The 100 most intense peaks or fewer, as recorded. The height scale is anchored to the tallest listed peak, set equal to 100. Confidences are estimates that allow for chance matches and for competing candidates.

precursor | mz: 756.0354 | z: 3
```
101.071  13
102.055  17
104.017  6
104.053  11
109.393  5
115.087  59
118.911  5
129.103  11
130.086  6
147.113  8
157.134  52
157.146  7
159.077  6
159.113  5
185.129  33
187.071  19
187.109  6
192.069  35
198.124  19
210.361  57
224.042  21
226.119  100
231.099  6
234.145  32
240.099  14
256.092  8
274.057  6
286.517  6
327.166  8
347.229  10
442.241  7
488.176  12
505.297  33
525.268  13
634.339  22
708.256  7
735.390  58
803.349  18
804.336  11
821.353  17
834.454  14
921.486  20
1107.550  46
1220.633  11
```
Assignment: AIEQM(+15.99)TMPQLGESVTEGTISK
ID confidence: low, 55%
Close rivals: AIEQMTM(+15.99)PQLGESVTEGTISK - low, 45%
Positional isomers that this scan does not fully resolve.
Protein match: Lipoamide acyltransferase component of branched-chain alpha-keto acid dehydrogenase complex (bfmBB, P37942); Taxon: Bacillus subtilis; Measured neutral mass: 2265.084 Da
Explained peaks for the leading candidate:
101.07  imm Q
102.06  imm E
104.05  imm M
129.10  y1-H2O
130.09  y1-NH3
147.11  y1
157.13  a2
159.08  internal GT
159.11  internal SV-CO
185.13  b2
187.07  internal GE
187.11  internal SV
198.12  internal PQ-CO
226.12  internal PQ
231.10  internal TE
234.15  y2
347.23  y3
505.30  y5
525.27  b5-CH4SO
634.34  y6
735.39  y7
803.35  b7-H2O
821.35  b7
834.45  y8
921.49  y9
1107.55  y11
1220.63  y12

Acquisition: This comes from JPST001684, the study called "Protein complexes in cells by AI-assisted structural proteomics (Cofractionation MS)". Organism: Bacillus subtilis subsp. subtilis str. 168. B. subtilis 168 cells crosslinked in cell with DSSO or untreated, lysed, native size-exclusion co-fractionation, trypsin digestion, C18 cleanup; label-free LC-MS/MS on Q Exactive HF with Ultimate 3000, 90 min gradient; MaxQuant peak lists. Sample conditions: strain: 168. Proteolysis was carried out with trypsin.